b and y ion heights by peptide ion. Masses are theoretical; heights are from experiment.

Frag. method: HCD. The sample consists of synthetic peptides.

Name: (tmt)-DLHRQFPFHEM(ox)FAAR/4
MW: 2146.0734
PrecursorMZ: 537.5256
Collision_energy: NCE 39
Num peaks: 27
175.1190 70 y1
246.1561 10 y2
251.1519 4 b4^3
293.8381 4 b5^3
298.1737 3 b3^2
317.1932 22 y3
342.8609 12 b6^3
345.1971 45 b1
375.2119 2 b7^3
376.2242 29 b4^2
439.2029 2 y7^2
440.2535 32 b5^2
458.2812 20 b2
464.2616 43 y4
469.9210 7 b9^3
512.9352 7 b10^3
513.7878 66 b6^2
561.9470 3 b11^3
562.3141 67 b7^2
595.3401 10 b3
611.2970 7 y5
635.8483 100 b8^2
704.3778 26 b9^2
740.3396 4 y6
751.4412 4 b4
768.8991 2 b10^2
1026.5682 5 b6

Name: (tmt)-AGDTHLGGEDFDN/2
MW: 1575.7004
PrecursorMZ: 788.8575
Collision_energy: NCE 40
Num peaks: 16
133.0608 1 y1
248.0877 2 y2
301.2073 8 b1
358.2288 5 b2
412.7268 11 b6^2
441.2375 17 b7^2
469.7483 13 b8^2
473.2557 97 b3
534.2696 10 b9^2
574.3034 100 b4
591.7831 16 b10^2
711.3623 46 b5
722.8307 2 b12^2
824.4464 5 b6
881.4678 2 b7
938.4893 1 b8

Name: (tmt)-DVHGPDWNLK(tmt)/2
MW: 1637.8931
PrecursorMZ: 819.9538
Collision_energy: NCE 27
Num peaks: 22
345.1971 70 b1
376.2757 47 y1
444.2656 83 b2
489.3598 20 y2
529.7952 5 y7^2
575.7776 4 b8^2
581.3245 99 b3
598.3247 32 y8^2
603.4027 16 y3
632.3196 3 b9^2
638.3459 48 b4
647.8589 41 y9^2
789.4821 100 y4
850.4257 89 b6
904.5090 2 y5
1001.5618 37 y6
1036.5050 5 b7
1058.5833 76 y7
1150.5479 8 b8
1195.6421 39 y8
1263.6320 12 b9
1294.7106 20 y9

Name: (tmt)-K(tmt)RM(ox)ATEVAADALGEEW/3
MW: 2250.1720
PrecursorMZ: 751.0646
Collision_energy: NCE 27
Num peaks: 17
205.0972 54 y1
334.1397 19 y2
463.1823 2 y3
520.2038 6 y4
587.4281 2 b1
596.3496 6 b6^2
633.2878 4 y5
645.8839 8 b7^2
681.4024 11 b8^2
704.3250 2 y6
716.9210 11 b9^2
774.4344 71 b10^2
809.9530 100 b11^2
866.4950 53 b12^2
895.0057 35 b13^2
959.5270 51 b14^2
1024.0483 41 b15^2

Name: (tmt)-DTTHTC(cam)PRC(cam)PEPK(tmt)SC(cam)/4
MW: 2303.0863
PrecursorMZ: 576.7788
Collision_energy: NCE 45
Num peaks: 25
179.0485 47 y1
266.0805 19 y2
342.6794 24 b4^2
345.1971 50 b1
360.6992 5 y4^2
393.2032 17 b5^2
400.1994 4 b8^3
446.2448 50 b2
453.5429 7 b9^3
473.2185 10 b6^2
485.8939 2 b10^3
528.9081 6 b11^3
547.2925 100 b3
599.7955 13 b8^2
623.3384 19 y3
680.3392 35 y9^2
684.3514 13 b4
720.3912 69 y4
760.3545 20 y10^2
785.3991 3 b5
792.8585 8 b11^2
810.8784 27 y11^2
945.4297 5 b6
946.4865 10 y6
1106.5172 4 y7

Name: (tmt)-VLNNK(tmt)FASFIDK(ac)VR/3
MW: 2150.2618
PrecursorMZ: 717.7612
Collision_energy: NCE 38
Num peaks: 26
175.1190 65 y1
274.1874 7 y2
329.2386 58 b1
442.3227 21 b2
444.2929 100 y3
514.3369 32 b5^2
556.3656 12 b3
559.3198 11 y4
587.8711 29 b6^2
623.3896 25 b7^2
666.9056 23 b8^2
670.4086 6 b4
672.4039 8 y5
740.4398 23 b9^2
741.4375 13 y10^2
796.9819 11 b10^2
798.4590 10 y11^2
819.4723 8 y6
854.4954 55 b11^2
855.4805 38 y12^2
906.5043 19 y7
912.0225 34 y13^2
939.5481 12 b12^2
977.5414 18 y8
989.0823 17 b13^2
1124.6099 13 y9

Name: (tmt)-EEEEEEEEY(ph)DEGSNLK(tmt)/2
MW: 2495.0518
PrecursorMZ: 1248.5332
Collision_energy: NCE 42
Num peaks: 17
359.2128 73 b1
376.2757 100 y1
488.2554 65 b2
489.3598 39 y2
603.4027 20 y3
617.2980 56 b3
690.4348 14 y4
746.3406 51 b4
747.4562 26 y5
875.3832 49 b5
991.5258 9 y7
1004.4258 41 b6
1133.4684 25 b7
1234.5554 8 y8
1262.5110 18 b8
1505.5406 2 b9
1620.5675 6 b10

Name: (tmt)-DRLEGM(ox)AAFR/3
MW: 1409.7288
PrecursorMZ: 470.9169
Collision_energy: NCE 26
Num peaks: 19
175.1190 90 y1
251.1528 43 b2^2
306.1521 11 y5^2
307.6948 10 b3^2
322.1874 13 y2
345.1971 23 b1
372.2161 78 b4^2
393.2245 44 y3
400.7268 10 b5^2
464.2616 100 y4
474.2445 19 b6^2
509.7631 36 b7^2
533.7767 18 y9^2
545.2816 99 b8^2
611.2970 10 y5
618.8159 79 b9^2
668.3185 38 y6
797.3610 5 y7
910.4451 7 y8

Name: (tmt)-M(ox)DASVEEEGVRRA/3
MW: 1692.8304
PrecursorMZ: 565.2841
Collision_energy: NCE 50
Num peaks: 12
246.1561 56 y2
279.6772 100 y5^2
344.1985 56 y6^2
408.7198 33 y7^2
492.2325 40 b2
522.7753 32 y9^2
563.2697 32 b3
566.2913 78 y10^2
601.8098 51 y11^2
650.3017 36 b4
816.4323 22 y7
945.4749 16 y8

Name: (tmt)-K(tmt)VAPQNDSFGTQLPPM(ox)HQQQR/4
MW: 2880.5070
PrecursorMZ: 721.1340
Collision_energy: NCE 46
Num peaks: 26
175.1190 12 y1
294.2177 6 b1^2
303.1775 4 y2
343.7519 19 b2^2
348.6805 10 y5^2
379.2704 60 b3^2
427.7968 4 b4^2
431.2361 6 y3
470.7245 6 y7^2
491.8261 33 b5^2
519.2509 6 y8^2
548.8476 19 b6^2
559.2947 14 y4
587.4281 23 b1
606.3611 100 b7^2
649.8771 55 b8^2
686.4965 18 b2
696.3536 17 y5
723.4113 9 b9^2
751.9220 15 b10^2
757.5336 29 b3
802.4459 3 b11^2
940.4418 4 y7
982.6450 3 b5
1037.4945 4 y8
1211.7148 3 b7

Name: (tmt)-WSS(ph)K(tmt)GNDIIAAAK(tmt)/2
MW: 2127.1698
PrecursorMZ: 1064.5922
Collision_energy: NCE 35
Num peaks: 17
376.2757 100 y1
416.2495 44 b1
447.3128 55 y2
503.2816 19 b2
518.3500 49 y3
589.3871 54 y4
657.3182 4 b7^2
702.4711 26 y5
729.9559 22 y10^2
770.4023 4 b9^2
805.9208 3 b10^2
815.5552 51 y6
930.5822 15 y7
1044.6251 5 y8
1101.6465 16 y9
1313.6292 7 b7
1458.9044 9 y10

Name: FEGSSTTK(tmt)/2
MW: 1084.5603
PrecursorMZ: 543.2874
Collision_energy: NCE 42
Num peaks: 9
277.1183 63 b2
334.1397 22 b3
376.2757 85 y1
477.3234 100 y2
578.3711 65 y3
665.4031 57 y4
752.4351 21 y5
809.4566 70 y6
938.4992 8 y7

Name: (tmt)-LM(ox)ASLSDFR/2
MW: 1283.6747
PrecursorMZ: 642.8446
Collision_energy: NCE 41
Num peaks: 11
175.1190 23 y1
322.1874 100 y2
343.2543 16 b1
437.2143 2 y3
490.2897 2 b2
561.3268 1 b3
637.3304 2 y5
648.3588 3 b4
724.3624 2 y6
795.3995 6 y7
963.5018 2 b7